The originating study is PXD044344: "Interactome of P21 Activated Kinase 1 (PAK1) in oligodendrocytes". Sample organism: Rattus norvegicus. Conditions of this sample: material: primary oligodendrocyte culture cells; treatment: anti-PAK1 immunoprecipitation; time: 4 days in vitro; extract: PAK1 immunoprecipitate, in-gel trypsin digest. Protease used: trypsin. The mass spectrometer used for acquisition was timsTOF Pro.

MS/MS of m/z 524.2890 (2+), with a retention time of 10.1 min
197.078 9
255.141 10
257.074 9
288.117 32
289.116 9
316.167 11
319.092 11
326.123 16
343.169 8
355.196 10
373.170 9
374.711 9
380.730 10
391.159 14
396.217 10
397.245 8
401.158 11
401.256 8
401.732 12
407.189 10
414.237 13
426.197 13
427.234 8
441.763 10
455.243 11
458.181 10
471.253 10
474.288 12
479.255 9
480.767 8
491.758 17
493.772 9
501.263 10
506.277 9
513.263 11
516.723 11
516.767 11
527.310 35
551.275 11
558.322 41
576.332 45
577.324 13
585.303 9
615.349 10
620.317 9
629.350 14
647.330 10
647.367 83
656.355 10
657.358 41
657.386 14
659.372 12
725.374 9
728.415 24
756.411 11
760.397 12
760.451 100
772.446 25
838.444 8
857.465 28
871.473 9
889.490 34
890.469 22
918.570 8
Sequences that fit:
- (cam)-TELADKVSK | moderate
Neutral mass: 1046.563 Da
Fragment ions:
288.117  b2
380.730  y7++
558.322  y5-H2O
576.332  y5
647.367  y6
760.451  y7
889.490  y8